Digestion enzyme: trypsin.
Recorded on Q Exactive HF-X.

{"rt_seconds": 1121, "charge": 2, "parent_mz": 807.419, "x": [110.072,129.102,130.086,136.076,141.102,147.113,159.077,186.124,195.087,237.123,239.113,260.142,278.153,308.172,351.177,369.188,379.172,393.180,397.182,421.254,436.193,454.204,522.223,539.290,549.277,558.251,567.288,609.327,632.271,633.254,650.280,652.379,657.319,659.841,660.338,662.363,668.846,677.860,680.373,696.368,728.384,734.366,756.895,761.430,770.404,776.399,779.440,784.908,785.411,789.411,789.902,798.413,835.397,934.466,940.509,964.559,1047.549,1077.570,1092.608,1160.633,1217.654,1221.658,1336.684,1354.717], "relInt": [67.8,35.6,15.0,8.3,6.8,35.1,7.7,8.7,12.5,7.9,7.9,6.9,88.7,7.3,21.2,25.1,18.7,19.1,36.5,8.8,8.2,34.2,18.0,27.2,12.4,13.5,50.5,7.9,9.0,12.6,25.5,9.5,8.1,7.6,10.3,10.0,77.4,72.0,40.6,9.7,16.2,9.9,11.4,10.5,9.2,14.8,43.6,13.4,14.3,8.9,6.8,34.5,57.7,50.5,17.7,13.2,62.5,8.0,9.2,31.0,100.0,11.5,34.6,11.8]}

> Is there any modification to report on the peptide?
Yes. Reportable: carbamidomethylation on K9.

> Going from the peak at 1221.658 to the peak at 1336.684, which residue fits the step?
With a residue mass of 115.027, aspartate (D) matches the gap of 115.026.

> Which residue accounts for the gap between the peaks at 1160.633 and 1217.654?
The interval measures 57.021 and matches glycine (G), residue mass 57.021.

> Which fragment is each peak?
m/z 110.072: imm H
m/z 129.102: y1-H2O
m/z 130.086: y1-NH3
m/z 147.113: y1
m/z 159.077: b2
m/z 195.087: internal HG
m/z 239.113: internal TH
m/z 260.142: y2-H2O
m/z 278.153: y2
m/z 308.172: internal HGL
m/z 369.188: a4
m/z 379.172: b4-H2O
m/z 393.180: y3
m/z 397.182: b4
m/z 421.254: internal HGLL
m/z 436.193: b5-H2O
m/z 454.204: b5
m/z 522.223: y4
m/z 539.290: a6
m/z 549.277: b6-H2O
m/z 558.251: internal K[Carbamidomethyl]QED
m/z 567.288: b6
m/z 609.327: y10 2+
m/z 632.271: y5-H2O
m/z 633.254: y5-NH3
m/z 650.280: y5
m/z 652.379: a7
m/z 659.841: b12-H2O 2+
m/z 660.338: b12-NH3 2+
m/z 662.363: b7-H2O
m/z 668.846: b12 2+
m/z 677.860: y11 2+
m/z 680.373: b7
m/z 728.384: y12 2+
m/z 734.366: b13 2+
m/z 756.895: y13 2+
m/z 761.430: b8-H2O
m/z 779.440: b8
m/z 798.413: p-H2O 2+
m/z 835.397: y6
m/z 934.466: y7
m/z 964.559: b9
m/z 1047.549: y8
m/z 1092.608: b10
m/z 1160.633: y9
m/z 1217.654: y10
m/z 1221.658: b11
m/z 1336.684: b12
m/z 1354.717: y11

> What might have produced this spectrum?
TGTHGLLVK[Carbamidomethyl]QEDMK (very likely, 90%)

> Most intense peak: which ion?
The m/z 1217.654 peak is y10, meaning the last 10 residues (GLLVKQEDMK), charge 1+.

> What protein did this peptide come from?
Alpha-2-macroglobulin (A2M, P01023, Homo sapiens), residues 508 to 521.

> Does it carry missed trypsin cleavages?
None.

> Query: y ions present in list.
y1, y2, y3, y4, y5, y6, y7, y8, y9, y10, y11, y12 and y13.